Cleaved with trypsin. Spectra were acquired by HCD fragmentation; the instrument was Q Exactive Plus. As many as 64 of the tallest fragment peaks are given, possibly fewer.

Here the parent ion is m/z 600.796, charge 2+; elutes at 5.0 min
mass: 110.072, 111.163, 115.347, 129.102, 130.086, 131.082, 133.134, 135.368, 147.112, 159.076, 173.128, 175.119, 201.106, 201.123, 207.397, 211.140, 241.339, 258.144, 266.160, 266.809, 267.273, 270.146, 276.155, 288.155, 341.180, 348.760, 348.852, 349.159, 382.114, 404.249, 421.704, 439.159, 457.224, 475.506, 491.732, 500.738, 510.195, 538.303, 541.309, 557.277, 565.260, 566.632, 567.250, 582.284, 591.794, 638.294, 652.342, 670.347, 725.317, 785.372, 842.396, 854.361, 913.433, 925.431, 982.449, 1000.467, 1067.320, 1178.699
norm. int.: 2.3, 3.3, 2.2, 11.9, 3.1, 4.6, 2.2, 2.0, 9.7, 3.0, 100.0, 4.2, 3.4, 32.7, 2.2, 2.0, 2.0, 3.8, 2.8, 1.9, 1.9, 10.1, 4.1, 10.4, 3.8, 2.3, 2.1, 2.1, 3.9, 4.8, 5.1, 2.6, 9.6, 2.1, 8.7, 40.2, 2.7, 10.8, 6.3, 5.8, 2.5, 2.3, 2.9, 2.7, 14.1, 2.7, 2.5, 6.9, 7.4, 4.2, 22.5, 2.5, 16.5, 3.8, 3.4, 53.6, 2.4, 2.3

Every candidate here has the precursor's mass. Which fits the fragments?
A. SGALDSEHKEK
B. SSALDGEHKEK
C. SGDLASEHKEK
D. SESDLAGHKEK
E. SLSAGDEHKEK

E. Matching b and y ions: 7 for A, 9 for B, 7 for C, 6 for D and 16 for E.

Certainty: 99%
Assignments: 110.072: H immonium, 129.102: y1-H2O, 130.086: y1-NH3, 131.082: internal SA-CO, 147.112: y1, 159.076: internal SA, 173.128: a2, 201.123: b2, 258.144: y2-H2O, 266.160: internal HK, 270.146: b3-H2O, 276.155: y2, 288.155: b3, 341.180: b4-H2O, 404.249: y3, 421.704: y7^2, 439.159: internal GDEH, 457.224: y8^2, 491.732: y9-H2O^2, 500.738: y9^2, 541.309: y4, 557.277: y10^2, 591.794: precursor-H2O^2, 652.342: y5-H2O, 670.347: y5, 785.372: y6, 842.396: y7, 913.433: y8, 925.431: b9, 982.449: y9-H2O, 1000.467: y9